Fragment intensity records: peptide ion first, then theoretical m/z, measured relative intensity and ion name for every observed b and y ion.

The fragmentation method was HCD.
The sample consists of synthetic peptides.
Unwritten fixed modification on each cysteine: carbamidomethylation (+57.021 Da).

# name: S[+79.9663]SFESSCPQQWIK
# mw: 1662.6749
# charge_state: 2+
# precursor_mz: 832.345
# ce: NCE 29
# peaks
m_z 147.11; i 270; ann y1
m_z 255.04; i 60; ann b2
m_z 260.20; i 200; ann y2
m_z 402.11; i 340; ann b3
m_z 446.28; i 310; ann y3
m_z 574.33; i 60; ann y4
m_z 618.18; i 60; ann b5
m_z 799.45; i 999; ann y6
m_z 959.48; i 519; ann y7
m_z 1046.51; i 519; ann y8
m_z 1133.54; i 999; ann y9
m_z 1262.58; i 879; ann y10

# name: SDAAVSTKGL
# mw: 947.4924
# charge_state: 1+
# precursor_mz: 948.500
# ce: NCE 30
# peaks
m_z 274.10; i 350; ann b3
m_z 317.22; i 549; ann y3
m_z 345.14; i 999; ann b4
m_z 418.27; i 260; ann y4
m_z 444.21; i 370; ann b5
m_z 505.30; i 589; ann y5
m_z 531.24; i 160; ann b6
m_z 604.37; i 160; ann y6
m_z 632.29; i 90; ann b7
m_z 746.44; i 160; ann y8
m_z 760.38; i 80; ann b8
m_z 817.41; i 250; ann b9

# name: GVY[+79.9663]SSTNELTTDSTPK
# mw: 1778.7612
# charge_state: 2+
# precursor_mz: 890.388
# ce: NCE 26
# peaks
m_z 147.11; i 20; ann y1
m_z 157.10; i 100; ann b2
m_z 244.17; i 519; ann y2
m_z 345.21; i 120; ann y3
m_z 400.13; i 999; ann b3
m_z 432.25; i 180; ann y4
m_z 487.16; i 400; ann b4
m_z 547.27; i 190; ann y5
m_z 574.19; i 60; ann b5
m_z 647.31; i 10; ann y12++
m_z 648.32; i 370; ann y6
m_z 675.24; i 70; ann b6
m_z 749.37; i 819; ann y7
m_z 789.28; i 80; ann b7
m_z 812.34; i 270; ann y14++
m_z 861.88; i 20; ann y15++
m_z 862.45; i 649; ann y8
m_z 918.32; i 170; ann b8
m_z 991.49; i 400; ann y9
m_z 1031.41; i 150; ann b9
m_z 1105.54; i 490; ann y10
m_z 1132.46; i 60; ann b10
m_z 1206.58; i 460; ann y11
m_z 1233.50; i 20; ann b11
m_z 1293.62; i 480; ann y12
m_z 1348.53; i 70; ann b12
m_z 1380.65; i 539; ann y13
m_z 1536.61; i 50; ann b14
m_z 1623.68; i 80; ann y14

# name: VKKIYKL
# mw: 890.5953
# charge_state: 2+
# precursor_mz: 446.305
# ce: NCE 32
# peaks
m_z 132.10; i 170; ann y1
m_z 228.17; i 170; ann b2
m_z 260.20; i 390; ann y2
m_z 332.72; i 40; ann y5++
m_z 356.27; i 60; ann b3
m_z 380.76; i 200; ann b6++
m_z 396.77; i 300; ann y6++
m_z 423.26; i 390; ann y3
m_z 469.35; i 110; ann b4
m_z 536.34; i 230; ann y4
m_z 632.41; i 130; ann b5
m_z 664.44; i 999; ann y5
m_z 760.51; i 30; ann b6
m_z 792.53; i 390; ann y6

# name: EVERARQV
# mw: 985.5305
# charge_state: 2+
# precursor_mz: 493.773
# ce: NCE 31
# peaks
m_z 118.09; i 116; ann y1
m_z 229.12; i 442; ann b2
m_z 246.14; i 105; ann y2
m_z 315.20; i 579; ann y5++
m_z 371.20; i 852; ann b6++
m_z 379.72; i 242; ann y6++
m_z 402.25; i 137; ann y3
m_z 429.25; i 831; ann y7++
m_z 435.23; i 988; ann b7++
m_z 473.28; i 431; ann y4
m_z 514.26; i 95; ann b4
m_z 741.40; i 999; ann b6